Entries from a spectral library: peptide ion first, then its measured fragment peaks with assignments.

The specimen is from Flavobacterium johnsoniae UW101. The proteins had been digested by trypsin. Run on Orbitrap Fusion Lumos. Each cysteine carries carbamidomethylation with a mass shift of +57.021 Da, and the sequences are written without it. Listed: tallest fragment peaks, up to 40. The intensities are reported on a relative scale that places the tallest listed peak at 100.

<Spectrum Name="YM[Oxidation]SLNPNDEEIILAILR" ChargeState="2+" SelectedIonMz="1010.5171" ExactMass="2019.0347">
<x>173.1274 175.1178 212.1018 219.1115 230.0799 235.0735 247.1065 288.2016 311.1046 316.1275 327.1281 334.1381 380.1255 398.1358 401.2848 456.1708 465.2142 472.3218 493.2089 561.2627 585.2120 585.4048 625.2623 698.2949 698.4883 811.3786 811.5713 940.6128 995.4961 1069.6544 1184.6793 1281.6941 1298.7203 1377.7592 1378.7522 1395.7726 1492.7931 1509.8145 1622.8998 1709.9252</x>
<h>4 10 3 4 40 5 6 5 24 3 4 7 18 15 5 3 4 10 6 3 7 11 3 6 10 5 11 12 3 22 13 4 10 3 7 100 7 21 4 8</h>
<ann>"" "y1" "internal NP" "" "" "internal M[Oxidation]S" "b2-CH4SO" "y2" "b2" "" "internal PND" "b3-CH4SO" "b3-H2O" "b3" "y3" "internal PNDE" "" "y4" "b4-H2O" "b5-CH4SO" "internal PNDEE" "y5" "b5" "internal PNDEEI" "y6" "" "y7" "y8" "" "y9" "y10" "y11-NH3" "y11" "y12-H2O" "y12-NH3" "y12" "y13-NH3" "y13" "y14" "y15"</ann>
</Spectrum>
Match probability: 99%